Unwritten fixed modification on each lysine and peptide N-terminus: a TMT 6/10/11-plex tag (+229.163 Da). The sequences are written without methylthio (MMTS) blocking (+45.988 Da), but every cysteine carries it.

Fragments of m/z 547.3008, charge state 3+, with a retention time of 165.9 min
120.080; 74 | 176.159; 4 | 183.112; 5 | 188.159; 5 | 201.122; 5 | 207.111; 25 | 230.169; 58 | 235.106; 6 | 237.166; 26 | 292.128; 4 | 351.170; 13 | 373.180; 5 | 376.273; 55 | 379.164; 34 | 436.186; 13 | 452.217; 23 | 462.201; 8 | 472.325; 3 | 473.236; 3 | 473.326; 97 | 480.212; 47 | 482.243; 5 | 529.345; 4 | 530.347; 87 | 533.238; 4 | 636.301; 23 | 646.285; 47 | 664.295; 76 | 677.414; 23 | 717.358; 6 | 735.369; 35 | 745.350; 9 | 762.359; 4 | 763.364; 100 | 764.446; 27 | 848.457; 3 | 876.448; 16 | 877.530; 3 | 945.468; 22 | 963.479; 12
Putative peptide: CTPSVISFGPK
Certainty: high, 99%
Modifications: only the fixed ones
Formula: C68[13C]8H124N14[15N]2O19S2
Precursor error: -4.5 ppm
Share of listed intensity explained: 94%
Bonds covered: 9 of 10
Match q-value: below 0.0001
Neutral mass: 1638.881 Da
Residues the ladder does not order: P3-S4
Ion assignments: {"imm(F)": 120.08, "int IS-H2O": 183.11, "int IS": 201.12, "int SF-CO": 207.11, "intact tag": 230.17, "int SF": 235.11, "y2++": 237.17, "int SFG": 292.13, "a1": 351.17, "y1": 376.27, "b1": 379.16, "a2": 452.22, "b2-H2O": 462.20, "y2": 473.33, "b2": 480.21, "y3": 530.35, "a4": 636.30, "b4-H2O": 646.29, "b4": 664.30, "y4": 677.41, "a5": 735.37, "b5-H2O": 745.35, "b5": 763.36, "y5": 764.45, "a6": 848.46, "b6": 876.45, "y6": 877.53, "b7-H2O": 945.47, "b7": 963.48}

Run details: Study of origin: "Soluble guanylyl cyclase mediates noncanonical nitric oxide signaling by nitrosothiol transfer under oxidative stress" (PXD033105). The study's record names Mus musculus and Rattus norvegicus. Digestion protease: trypsin. Data acquired on Q Exactive HF.